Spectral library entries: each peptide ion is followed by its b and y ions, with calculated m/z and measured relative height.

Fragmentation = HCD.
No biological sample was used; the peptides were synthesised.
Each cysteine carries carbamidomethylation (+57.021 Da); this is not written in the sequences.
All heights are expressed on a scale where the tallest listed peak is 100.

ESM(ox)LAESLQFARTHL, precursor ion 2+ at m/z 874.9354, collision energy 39
132.102; 5 <y1>
217.082; 9 <b2>
269.161; 35 <y2>
364.117; 64 <b3>
370.208; 16 <y3>
477.201; 8 <b4>
526.310; 20 <y4>
548.238; 6 <b5>
597.347; 26 <y5>
744.415; 48 <y6>
872.474; 60 <y7>
985.558; 33 <y8>
1072.590; 99 <y9>
1201.632; 93 <y10>
1272.670; 100 <y11>
1385.754; 36 <y12>

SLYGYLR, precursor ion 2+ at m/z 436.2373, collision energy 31
175.119; 14 <y1>
201.123; 18 <b2>
288.203; 4 <y2>
451.266; 8 <y3>
508.288; 45 <y4>
671.351; 100 <y5>

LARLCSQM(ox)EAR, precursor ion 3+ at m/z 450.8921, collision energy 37
171.118; 6 <b3++>
175.119; 63 <y1>
185.128; 9 <b2>
246.156; 100 <y2>
307.676; 6 <b5++>
341.230; 49 <b3>
375.199; 51 <y3>
454.314; 20 <b4>
522.234; 32 <y4>
614.344; 24 <b5>
619.292; 13 <y10++>
650.293; 5 <y5>
701.376; 15 <b6>
737.325; 6 <y6>
829.435; 11 <b7>

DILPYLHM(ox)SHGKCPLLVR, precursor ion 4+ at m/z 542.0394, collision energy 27
175.119; 1 <y1>
229.118; 22 <b2>
342.202; 3 <b3>
471.781; 1 <y8++>
484.252; 1 <y12+++>
521.946; 1 <y13+++>
576.301; 6 <y14+++>
583.827; 1 <y10++>
597.408; 3 <y5>
608.652; 100 <y15+++>
646.346; 46 <y16+++>
657.344; 2 <y11++>
684.041; 10 <y17+++>
725.874; 3 <y12++>
757.439; 2 <y6>
782.416; 5 <y13++>
863.948; 4 <y14++>
912.474; 1 <y15++>

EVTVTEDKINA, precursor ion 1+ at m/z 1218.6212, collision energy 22
429.234; 3 <b4>
445.277; 15 <y4>
530.282; 3 <b5>
560.304; 12 <y5>
659.325; 5 <b6>
689.346; 6 <y6>
774.352; 12 <b7>
790.394; 12 <y7>
902.447; 22 <b8>
990.510; 10 <y9>
1015.531; 100 <b9>
1129.573; 31 <b10>

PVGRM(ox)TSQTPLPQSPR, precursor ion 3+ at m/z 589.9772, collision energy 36
175.119; 2 <y1>
197.128; 5 <b2>
272.172; 4 <y2>
292.661; 20 <y5++>
329.671; 1 <b6++>
359.204; 7 <y3>
373.187; 3 <b7++>
437.216; 8 <b8++>
487.262; 9 <y4>
487.740; 5 <b9++>
536.266; 3 <b10++>
557.286; 2 <b5>
584.315; 100 <y5>
658.334; 2 <b6>
697.399; 9 <y6>
745.366; 7 <b7>
786.402; 5 <y14++>
794.452; 76 <y7>
835.936; 2 <y15++>
873.425; 9 <b8>
895.500; 9 <y8>
974.472; 8 <b9>
1023.558; 2 <y9>
1184.609; 1 <b11>

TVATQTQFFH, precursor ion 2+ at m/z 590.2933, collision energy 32
156.077; 48 <y1>
201.123; 100 <b2>
272.160; 17 <b3>
303.145; 31 <y2>
373.208; 5 <b4>
450.214; 31 <y3>
578.272; 14 <y4>
679.320; 50 <y5>
807.378; 16 <y6>
908.426; 38 <y7>
979.463; 95 <y8>

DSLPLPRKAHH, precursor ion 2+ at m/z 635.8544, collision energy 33
156.077; 100 <y1>
203.066; 9 <b2>
293.136; 4 <y2>
316.150; 2 <b3>
373.214; 5 <y6++>
413.203; 3 <b4>
478.283; 47 <y8++>
492.268; 1 <y4>
534.825; 5 <y9++>
558.320; 7 <b10++>
578.341; 10 <y10++>
745.422; 16 <y6>
858.506; 4 <y7>
907.536; 3 <b8>
955.558; 37 <y8>
978.573; 4 <b9>
1115.632; 20 <b10>

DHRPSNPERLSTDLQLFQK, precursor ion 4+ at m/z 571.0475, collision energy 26
422.240; 33 <y3>
502.575; 67 <b13+++>
535.324; 100 <y4>
540.269; 33 <b14+++>
582.955; 67 <b15+++>
663.382; 33 <y5>
677.032; 67 <y17+++>
753.358; 100 <b13++>
787.930; 33 <y13++>
809.900; 67 <b14++>
873.930; 67 <b15++>

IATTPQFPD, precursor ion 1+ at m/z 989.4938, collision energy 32
185.128; 14 <b2>
231.098; 50 <y2>
286.176; 9 <b3>
378.166; 100 <y3>
387.224; 6 <b4>
603.277; 100 <y5>
612.335; 10 <b6>
704.325; 8 <y6>
759.404; 14 <b7>

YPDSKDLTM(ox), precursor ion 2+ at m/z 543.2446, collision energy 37
166.053; 100 <y1>
261.123; 13 <b2>
267.101; 49 <y2>
312.157; 2 <y5++>
376.150; 5 <b3>
380.185; 7 <y3>
461.713; 62 <y8++>
463.182; 2 <b4>
495.212; 5 <y4>
591.277; 4 <b5>
623.307; 14 <y5>
706.304; 5 <b6>
710.339; 49 <y6>
819.388; 3 <b7>
825.366; 78 <y7>
920.436; 3 <b8>
922.419; 28 <y8>

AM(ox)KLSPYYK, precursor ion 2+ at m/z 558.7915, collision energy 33
147.113; 84 <y1>
219.080; 31 <b2>
310.176; 78 <y2>
347.175; 10 <b3>
404.207; 7 <b7++>
449.755; 20 <y7++>
460.259; 11 <b4>
473.239; 19 <y3>
523.273; 17 <y8++>
547.291; 11 <b5>
570.292; 100 <y4>
657.324; 92 <y5>
770.408; 92 <y6>
807.407; 17 <b7>
898.503; 100 <y7>